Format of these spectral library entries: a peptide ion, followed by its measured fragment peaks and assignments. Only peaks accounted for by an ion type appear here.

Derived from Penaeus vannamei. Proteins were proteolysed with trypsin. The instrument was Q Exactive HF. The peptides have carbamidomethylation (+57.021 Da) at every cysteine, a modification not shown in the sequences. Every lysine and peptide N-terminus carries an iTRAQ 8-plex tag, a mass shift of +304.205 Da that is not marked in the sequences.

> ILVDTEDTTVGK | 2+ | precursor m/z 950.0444
418.29,100(b1) 451.31,36(y1) 508.33,36(y2) 531.38,43(b2) 630.44,24(b3)
745.48,19(b4)
ID confidence: secure, 98%

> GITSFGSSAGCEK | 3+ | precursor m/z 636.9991
305.21,38(tag ion) 362.23,54(b1) 451.31,100(y1) 475.31,46(b2) 562.35,26(y2-H2O)
576.36,25(b3) 580.36,51(y2) 645.38,49(b4-H2O) 663.39,50(b4) 797.41,54(y4)
867.49,28(b6)
ID confidence: secure, 99%